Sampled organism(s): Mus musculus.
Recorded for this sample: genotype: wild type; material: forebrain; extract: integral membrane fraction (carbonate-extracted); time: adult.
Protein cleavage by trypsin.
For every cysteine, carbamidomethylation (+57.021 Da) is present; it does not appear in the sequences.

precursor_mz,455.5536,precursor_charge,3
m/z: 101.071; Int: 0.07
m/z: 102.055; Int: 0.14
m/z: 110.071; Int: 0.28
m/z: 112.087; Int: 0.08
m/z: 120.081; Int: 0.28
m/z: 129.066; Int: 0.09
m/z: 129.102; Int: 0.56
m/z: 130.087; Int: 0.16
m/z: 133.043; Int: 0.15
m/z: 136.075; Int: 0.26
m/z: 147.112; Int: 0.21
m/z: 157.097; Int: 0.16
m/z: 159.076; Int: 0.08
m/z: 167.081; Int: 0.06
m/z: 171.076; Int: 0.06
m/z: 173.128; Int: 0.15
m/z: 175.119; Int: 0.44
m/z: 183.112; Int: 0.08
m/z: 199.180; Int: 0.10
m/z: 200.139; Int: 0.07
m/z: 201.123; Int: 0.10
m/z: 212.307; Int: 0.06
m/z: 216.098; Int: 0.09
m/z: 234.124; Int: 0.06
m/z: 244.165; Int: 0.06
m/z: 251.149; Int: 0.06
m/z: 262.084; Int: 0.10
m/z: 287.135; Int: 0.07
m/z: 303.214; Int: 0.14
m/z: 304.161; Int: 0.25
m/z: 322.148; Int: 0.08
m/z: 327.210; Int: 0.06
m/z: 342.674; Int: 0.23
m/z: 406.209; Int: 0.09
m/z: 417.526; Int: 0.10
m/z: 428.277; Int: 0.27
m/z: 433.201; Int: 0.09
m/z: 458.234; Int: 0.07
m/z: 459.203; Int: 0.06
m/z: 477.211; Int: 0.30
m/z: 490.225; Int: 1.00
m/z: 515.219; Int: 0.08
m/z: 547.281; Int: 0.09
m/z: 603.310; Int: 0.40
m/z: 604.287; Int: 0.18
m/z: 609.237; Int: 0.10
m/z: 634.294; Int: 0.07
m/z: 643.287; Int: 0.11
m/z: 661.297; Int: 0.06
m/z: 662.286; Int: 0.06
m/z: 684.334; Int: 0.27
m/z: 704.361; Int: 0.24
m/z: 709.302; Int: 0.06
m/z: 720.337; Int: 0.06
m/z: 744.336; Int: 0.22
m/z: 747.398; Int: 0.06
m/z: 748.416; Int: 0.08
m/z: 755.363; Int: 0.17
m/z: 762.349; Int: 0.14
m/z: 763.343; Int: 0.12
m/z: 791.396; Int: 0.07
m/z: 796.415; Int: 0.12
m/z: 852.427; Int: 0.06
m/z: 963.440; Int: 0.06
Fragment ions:
175.12,y1+ +R
304.16,y2+ +E
433.20,y3+ +E
490.23,y4+ +G
603.31,y5+ +L
704.36,y6+ +T
791.40,y7+ +S
477.21,b4+
661.30,b6+ +PS
762.35,b7+ +T
287.14,y2-NH3+
459.20,b4-H2O+
643.29,b6-H2O+
322.15,b6-H2O++
744.34,b7-H2O+
102.06,imm(E)
112.09,imm(R-NH3)
133.04,imm(C(cam))
Best hit: KSTCPSTLGEER, secure, 99%
Modifications: only the fixed ones; Bonds covered: 8 of 11; Taxon: Mus musculus; Neutral mass: 1363.639 Da; Order taken from the database: K1-C4